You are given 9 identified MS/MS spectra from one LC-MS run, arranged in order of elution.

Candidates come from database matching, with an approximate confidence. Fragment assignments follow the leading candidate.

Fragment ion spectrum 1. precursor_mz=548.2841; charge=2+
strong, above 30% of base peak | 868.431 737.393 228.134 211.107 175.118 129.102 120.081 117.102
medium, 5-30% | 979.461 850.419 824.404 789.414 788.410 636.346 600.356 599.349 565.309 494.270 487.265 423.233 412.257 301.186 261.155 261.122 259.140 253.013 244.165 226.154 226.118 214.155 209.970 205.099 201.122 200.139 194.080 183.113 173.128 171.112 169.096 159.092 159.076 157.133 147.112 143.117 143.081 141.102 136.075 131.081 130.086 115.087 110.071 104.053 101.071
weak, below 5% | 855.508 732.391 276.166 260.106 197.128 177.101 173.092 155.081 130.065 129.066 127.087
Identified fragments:
- 175.118: y1
- 276.166: y2
- 423.233: y3
- 494.270: y4
- 565.309: y5
- 636.346: y6
- 737.393: y7
- 868.431: y8
- 228.134: b2
- 259.140: y2-NH3
- 850.419: y8-H2O
- 979.461: y9-NH3
- 211.107: b2-NH3
- 200.139: a2
- 115.087: int AA-CO
- 143.081: int AA
- 155.081: int TA-H2O
- 173.092: int TA
- 260.106: int QM
- 101.071: Q immonium
- 104.053: M immonium
- 120.081: F immonium
Top hit: VQMTAAAFTR
Confidence: 99%
Other candidates: none

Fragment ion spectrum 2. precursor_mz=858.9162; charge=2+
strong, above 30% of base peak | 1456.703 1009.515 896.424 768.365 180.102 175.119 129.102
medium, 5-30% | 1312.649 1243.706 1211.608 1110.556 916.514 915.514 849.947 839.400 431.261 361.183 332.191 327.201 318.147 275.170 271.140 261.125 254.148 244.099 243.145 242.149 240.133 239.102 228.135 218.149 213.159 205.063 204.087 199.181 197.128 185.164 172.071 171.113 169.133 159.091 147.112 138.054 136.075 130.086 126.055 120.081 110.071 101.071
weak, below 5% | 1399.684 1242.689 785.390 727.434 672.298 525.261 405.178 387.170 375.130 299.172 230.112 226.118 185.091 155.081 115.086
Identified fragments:
- 175.119: y1
- 361.183: y3
- 768.365: y6
- 839.400: y7
- 896.424: y8
- 1009.515: y9
- 1110.556: y10
- 1211.608: y11
- 1312.649: y12
- 1399.684: y13
- 1456.703: y14
- 261.125: b2
- 318.147: b3
- 405.178: b4
- 197.128: b2-CH4SO
- 254.148: b3-CH4SO
- 387.170: b4-H2O
- 171.113: int IG
- 205.063: int M[Oxidation]G
- 226.118: int GAP
- 242.149: int IGA
- 120.081: F immonium
- 136.075: Y immonium
Top hit: IM[Oxidation]GSTTTIGAPFYGER
Confidence: 99%
Other candidates: none

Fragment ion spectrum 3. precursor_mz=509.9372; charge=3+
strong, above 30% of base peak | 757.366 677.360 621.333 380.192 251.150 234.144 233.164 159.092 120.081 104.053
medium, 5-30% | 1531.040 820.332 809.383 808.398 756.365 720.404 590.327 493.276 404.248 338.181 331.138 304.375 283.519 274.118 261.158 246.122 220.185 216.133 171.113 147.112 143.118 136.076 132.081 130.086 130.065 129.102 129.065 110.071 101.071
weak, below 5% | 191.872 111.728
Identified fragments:
- 147.112: y1
- 234.144: y2
- 404.248: y4
- 590.327: y5
- 677.360: y6
- 808.398: y7
- 251.150: b2
- 380.192: b3
- 493.276: b4
- 621.333: b5
- 720.404: b6
- 129.102: y1-H2O
- 130.086: y1-NH3
- 216.133: y2-H2O
- 143.118: int GI-CO
- 171.113: int GI
- 246.122: int SW-CO
- 274.118: int SW
- 331.138: int SWG
- 101.071: Q immonium
- 104.053: M immonium
- 110.071: H immonium
- 159.092: W immonium
Top hit: LHELQVMSWGISK
Confidence: 99%
Other candidates: none

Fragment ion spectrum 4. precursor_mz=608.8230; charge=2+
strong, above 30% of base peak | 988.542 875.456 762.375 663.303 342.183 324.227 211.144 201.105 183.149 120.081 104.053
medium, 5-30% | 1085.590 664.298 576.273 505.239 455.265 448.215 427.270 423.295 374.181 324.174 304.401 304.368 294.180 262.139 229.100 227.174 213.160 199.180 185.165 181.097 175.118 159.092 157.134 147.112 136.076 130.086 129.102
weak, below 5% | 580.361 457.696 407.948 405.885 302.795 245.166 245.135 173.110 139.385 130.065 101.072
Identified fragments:
- 147.112: y1
- 262.139: y2
- 448.215: y3
- 505.239: y4
- 576.273: y5
- 663.303: y6
- 762.375: y7
- 875.456: y8
- 988.542: y9
- 1085.590: y10
- 229.100: b2
- 342.183: b3
- 455.265: b4
- 129.102: y1-H2O
- 130.086: y1-NH3
- 324.174: b3-H2O
- 201.105: a2
- 427.270: a4
- 183.149: int PL-CO
- 185.165: int IV-CO
- 199.180: int LI-CO
- 211.144: int PL
- 213.160: int IV
- 227.174: int LI
- 324.227: int PLI
- 423.295: int PLIV
- 104.053: M immonium
- 159.092: W immonium
Top hit: MPLIVSAGWDK
Confidence: 99%
Other candidates: none

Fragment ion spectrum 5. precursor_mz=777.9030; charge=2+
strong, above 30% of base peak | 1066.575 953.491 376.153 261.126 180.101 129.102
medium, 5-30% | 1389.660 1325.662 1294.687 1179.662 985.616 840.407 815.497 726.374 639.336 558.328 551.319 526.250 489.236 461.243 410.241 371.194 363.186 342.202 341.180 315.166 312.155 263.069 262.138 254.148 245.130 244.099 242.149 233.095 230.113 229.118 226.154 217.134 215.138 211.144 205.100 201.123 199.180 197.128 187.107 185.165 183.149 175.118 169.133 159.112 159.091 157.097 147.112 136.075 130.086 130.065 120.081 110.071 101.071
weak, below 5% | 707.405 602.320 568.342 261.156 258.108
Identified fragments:
- 147.112: y1
- 262.138: y2
- 363.186: y3
- 526.250: y4
- 639.336: y5
- 840.407: y7
- 953.491: y8
- 1066.575: y9
- 1179.662: y10
- 1294.687: y11
- 261.126: b2
- 376.153: b3
- 489.236: b4
- 602.320: b5
- 129.102: y1-H2O
- 130.086: y1-NH3
- 197.128: b2-CH4SO
- 312.155: b3-CH4SO
- 461.243: a4
- 315.166: int INS
- 342.202: int DII
- 136.075: Y immonium
Top hit: LM[Oxidation]DIIINSLYTDK
Confidence: 90%
Other candidates: none

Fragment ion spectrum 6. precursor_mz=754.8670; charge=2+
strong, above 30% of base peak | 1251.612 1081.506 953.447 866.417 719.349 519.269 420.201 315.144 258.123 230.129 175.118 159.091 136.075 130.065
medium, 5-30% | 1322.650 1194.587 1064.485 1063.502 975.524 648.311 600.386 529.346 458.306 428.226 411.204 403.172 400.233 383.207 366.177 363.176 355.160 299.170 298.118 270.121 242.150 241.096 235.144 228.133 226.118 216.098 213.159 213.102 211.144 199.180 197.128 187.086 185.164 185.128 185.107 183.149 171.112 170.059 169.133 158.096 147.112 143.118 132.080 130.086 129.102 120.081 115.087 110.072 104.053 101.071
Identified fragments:
- 175.118: y1
- 363.176: y3
- 420.201: y4
- 519.269: y5
- 648.311: y6
- 719.349: y7
- 866.417: y8
- 953.447: y9
- 1081.506: y10
- 1194.587: y11
- 1251.612: y12
- 1322.650: y13
- 258.123: b2
- 315.144: b3
- 428.226: b4
- 403.172: y4-NH3
- 1063.502: y10-H2O
- 1064.485: y10-NH3
- 230.129: a2
- 400.233: a4
- 143.118: int GL-CO
- 171.112: int GL
- 216.098: int QS
- 242.150: int LQ
- 299.170: int GLQ
- 101.071: Q immonium
- 104.053: M immonium
- 120.081: F immonium
- 159.091: W immonium
Top hit: WAGLQSFAEVGGMR
Confidence: 99%
Other candidates: none

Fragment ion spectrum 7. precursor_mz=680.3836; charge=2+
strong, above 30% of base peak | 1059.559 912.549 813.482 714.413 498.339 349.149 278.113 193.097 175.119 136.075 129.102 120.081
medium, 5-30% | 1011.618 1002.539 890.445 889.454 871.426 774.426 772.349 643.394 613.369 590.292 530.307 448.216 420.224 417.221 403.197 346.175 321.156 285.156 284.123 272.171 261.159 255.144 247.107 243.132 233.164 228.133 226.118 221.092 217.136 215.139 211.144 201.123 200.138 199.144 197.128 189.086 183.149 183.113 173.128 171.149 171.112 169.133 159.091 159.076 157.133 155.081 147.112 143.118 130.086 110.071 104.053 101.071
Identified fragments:
- 175.119: y1
- 272.171: y2
- 498.339: y4
- 613.369: y5
- 714.413: y6
- 813.482: y7
- 912.549: y8
- 1011.618: y9
- 221.092: b2
- 278.113: b3
- 349.149: b4
- 448.216: b5
- 255.144: y2-NH3
- 193.097: a2
- 321.156: a4
- 420.224: a5
- 228.133: int GAV
- 136.075: Y immonium
Top hit: GYGAVVVTDLLPR
Confidence: 99%
Other candidates: none

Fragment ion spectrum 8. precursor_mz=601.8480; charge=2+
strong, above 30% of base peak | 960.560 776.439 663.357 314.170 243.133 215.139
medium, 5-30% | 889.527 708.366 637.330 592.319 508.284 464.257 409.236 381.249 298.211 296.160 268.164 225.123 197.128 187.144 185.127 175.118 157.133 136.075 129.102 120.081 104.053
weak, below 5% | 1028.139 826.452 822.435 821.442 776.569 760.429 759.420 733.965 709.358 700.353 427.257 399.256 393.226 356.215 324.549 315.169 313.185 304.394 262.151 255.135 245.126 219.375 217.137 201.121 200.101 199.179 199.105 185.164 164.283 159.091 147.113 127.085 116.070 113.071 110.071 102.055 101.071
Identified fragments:
- 175.118: y1
- 393.226: y3
- 464.257: y4
- 592.319: y5
- 663.357: y6
- 776.439: y7
- 889.527: y8
- 960.560: y9
- 243.133: b2
- 314.170: b3
- 427.257: b4
- 759.420: y7-NH3
- 225.123: b2-H2O
- 296.160: b3-H2O
- 102.055: a1
- 215.139: a2
- 399.256: a4
- 157.133: int LA-CO
- 185.127: int LA
- 200.101: int AQ
- 298.211: int LAI
- 313.185: int LAQ
- 101.071: Q immonium
- 120.081: F immonium
Top hit: ELAILAQAFAR
Confidence: 99%
Other candidates: none

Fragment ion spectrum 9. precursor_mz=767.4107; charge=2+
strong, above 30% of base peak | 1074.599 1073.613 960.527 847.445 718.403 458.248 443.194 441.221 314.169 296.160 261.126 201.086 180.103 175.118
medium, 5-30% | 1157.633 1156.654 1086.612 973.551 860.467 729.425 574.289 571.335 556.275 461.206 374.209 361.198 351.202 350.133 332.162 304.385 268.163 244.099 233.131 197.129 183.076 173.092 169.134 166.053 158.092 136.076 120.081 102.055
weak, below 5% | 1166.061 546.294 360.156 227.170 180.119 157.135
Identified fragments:
- 175.118: y1
- 361.198: y2
- 458.248: y3
- 571.335: y4
- 718.403: y5
- 847.445: y6
- 960.527: y7
- 1073.613: y8
- 201.086: b2
- 314.169: b3
- 461.206: b4
- 574.289: b5
- 158.092: y1-NH3
- 441.221: y3-NH3
- 1156.654: y9-CH4SO
- 183.076: b2-H2O
- 296.160: b3-H2O
- 443.194: b4-H2O
- 556.275: b5-H2O
- 102.055: a1
- 173.092: a2
- 546.294: a5
- 233.131: int LM[Oxidation]-CO
- 261.126: int LM[Oxidation]
- 332.162: int ALM[Oxidation]
- 374.209: int LM[Oxidation]L
- 120.081: F immonium
Top hit: EALM[Oxidation]LLEFLPWR
Confidence: 99%
Other candidates: none

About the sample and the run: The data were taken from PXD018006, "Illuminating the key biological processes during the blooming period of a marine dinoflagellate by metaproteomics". This sample is of Prorocentrum donghaiense origin. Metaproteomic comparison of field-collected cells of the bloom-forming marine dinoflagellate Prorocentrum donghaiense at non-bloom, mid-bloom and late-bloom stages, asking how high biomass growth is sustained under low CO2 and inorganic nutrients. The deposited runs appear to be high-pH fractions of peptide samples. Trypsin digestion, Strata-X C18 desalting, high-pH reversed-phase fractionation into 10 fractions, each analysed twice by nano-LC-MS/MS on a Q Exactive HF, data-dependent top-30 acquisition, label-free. Recorded for this sample: material: cells (field phytoplankton); setting: coastal sea, dinoflagellate bloom area; extract: tryptic peptides, high-pH reversed-phase fraction. Enzymatic digestion was performed using trypsin. Measured on Q Exactive HF (HCD).